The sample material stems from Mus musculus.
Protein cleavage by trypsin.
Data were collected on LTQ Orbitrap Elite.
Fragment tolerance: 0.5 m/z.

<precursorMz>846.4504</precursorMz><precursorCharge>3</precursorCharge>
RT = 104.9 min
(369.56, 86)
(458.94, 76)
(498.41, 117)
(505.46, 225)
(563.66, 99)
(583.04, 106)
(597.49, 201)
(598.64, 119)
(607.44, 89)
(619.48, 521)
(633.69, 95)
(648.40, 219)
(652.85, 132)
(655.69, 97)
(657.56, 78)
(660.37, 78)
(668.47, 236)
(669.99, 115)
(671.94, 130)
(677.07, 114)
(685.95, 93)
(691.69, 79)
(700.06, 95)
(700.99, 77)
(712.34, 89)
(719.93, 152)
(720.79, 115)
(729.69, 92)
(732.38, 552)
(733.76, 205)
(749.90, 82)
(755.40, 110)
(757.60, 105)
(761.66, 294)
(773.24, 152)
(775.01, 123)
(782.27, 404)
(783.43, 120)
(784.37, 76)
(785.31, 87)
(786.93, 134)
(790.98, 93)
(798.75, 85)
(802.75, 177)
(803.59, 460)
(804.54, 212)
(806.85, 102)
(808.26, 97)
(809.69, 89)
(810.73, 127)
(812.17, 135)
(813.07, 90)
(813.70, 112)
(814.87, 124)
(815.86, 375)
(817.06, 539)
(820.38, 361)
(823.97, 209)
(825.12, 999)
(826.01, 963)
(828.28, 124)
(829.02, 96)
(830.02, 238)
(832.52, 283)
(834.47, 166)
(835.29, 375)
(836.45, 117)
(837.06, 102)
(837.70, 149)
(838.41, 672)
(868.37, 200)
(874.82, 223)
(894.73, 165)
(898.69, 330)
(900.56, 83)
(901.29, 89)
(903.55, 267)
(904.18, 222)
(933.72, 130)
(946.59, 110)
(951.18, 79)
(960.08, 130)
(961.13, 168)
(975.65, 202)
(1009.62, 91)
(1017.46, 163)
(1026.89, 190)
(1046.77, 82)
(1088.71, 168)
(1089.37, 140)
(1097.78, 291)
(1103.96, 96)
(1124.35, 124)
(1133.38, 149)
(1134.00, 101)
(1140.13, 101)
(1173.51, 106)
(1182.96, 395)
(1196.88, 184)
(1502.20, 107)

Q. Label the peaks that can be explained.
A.
ion	m/z
y4	505.46
y5	619.48
b12^2	671.94
b13-H2O^2	691.69
y6	732.38
b14^2	782.27
y7	803.59
y7 isotope	804.54
b15^2	832.52
b16^2	868.37
b17^2	903.55
b18-H2O^2	951.18
y9	975.65
b19^2	1017.46

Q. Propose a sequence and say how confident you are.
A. FLTPLMDRVVVAGYTAALNC(cam)AVR [99%]

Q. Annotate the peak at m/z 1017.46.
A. m/z: 1017.46 | Ion: b19^2 | Description: the first 19 residues (FLTPLMDRVVVAGYTAALN), charge 2+

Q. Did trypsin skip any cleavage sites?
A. 1 in total, after R8.

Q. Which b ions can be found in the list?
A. b12, b14, b15, b16, b17 and b19.